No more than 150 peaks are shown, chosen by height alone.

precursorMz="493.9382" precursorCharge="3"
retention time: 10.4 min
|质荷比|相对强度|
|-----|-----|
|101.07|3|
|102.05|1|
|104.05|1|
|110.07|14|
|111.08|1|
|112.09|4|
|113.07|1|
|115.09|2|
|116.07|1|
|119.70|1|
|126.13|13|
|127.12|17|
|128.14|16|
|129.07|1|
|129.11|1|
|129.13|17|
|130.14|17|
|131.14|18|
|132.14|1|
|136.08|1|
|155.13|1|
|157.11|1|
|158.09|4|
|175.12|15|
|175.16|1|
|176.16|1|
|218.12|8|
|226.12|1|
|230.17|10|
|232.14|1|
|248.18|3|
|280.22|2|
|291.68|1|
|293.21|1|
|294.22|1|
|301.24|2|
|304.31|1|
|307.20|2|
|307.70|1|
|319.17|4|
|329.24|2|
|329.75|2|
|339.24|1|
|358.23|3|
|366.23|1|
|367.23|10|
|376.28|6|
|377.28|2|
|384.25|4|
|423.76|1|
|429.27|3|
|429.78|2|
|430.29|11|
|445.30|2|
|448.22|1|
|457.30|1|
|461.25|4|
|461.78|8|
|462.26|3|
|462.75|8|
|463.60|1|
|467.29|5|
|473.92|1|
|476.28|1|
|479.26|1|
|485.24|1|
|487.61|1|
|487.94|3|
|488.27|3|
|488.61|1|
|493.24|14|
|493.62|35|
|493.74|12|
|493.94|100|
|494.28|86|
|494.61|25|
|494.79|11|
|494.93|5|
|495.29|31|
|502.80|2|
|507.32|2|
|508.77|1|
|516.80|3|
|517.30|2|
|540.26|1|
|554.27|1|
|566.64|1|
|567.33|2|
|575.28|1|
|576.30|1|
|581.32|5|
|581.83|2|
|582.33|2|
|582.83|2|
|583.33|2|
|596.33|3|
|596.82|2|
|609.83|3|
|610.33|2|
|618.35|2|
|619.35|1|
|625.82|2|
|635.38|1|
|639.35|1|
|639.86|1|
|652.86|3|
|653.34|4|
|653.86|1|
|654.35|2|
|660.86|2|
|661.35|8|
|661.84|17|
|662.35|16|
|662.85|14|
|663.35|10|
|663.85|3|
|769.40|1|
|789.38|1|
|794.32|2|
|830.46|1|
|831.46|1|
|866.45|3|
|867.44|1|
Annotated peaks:
- 102.05: imm(E)
- 112.09: imm(R-NH3)
- 126.13: reporter
- 127.12: reporter
- 128.14: reporter
- 129.11: imm(R)
- 129.13: reporter
- 130.14: reporter
- 131.14: reporter
- 132.14: reporter iso1
- 157.11: y1-H2O
- 158.09: y1-NH3
- 175.12: y1
- 230.17: whole tag
- 294.22: b1++
- 319.17: y3
- 423.76: b3++
- 448.22: y4
- 487.94: p-H2O+++
- 488.27: p-H2O+++ iso1
- 488.61: p-H2O+++ iso2
- 493.94: p+++
- 516.80: b5++
- 517.30: b5++ iso1
- 581.32: b6++
- 581.83: b6++ iso1
- 582.33: b6++ iso2
- 582.83: b6++ iso3
- 609.83: b7++
- 610.33: b7++ iso1
- 653.34: b8++
- 794.32: y7
Top candidate: [TMT6plex]-K[TMT6plex]VC[Carbamidomethyl]GEEGSR - almost certain, 99%
Modified residues: a TMT 6/10/11-plex tag on the N-terminus, a TMT 6/10/11-plex tag on K1 and carbamidomethylation on C3 | Precursor error: +0.7 ppm | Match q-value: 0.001 | Neutral mass: 1478.793 Da

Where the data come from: Sampled organism(s): Rattus norvegicus. Sample conditions: material: adenohypophysis; multiplexed conditions: negative control and GnRH (gonadorelin) treated. Proteins were digested with trypsin. Measured on Q Exactive HF (HCD).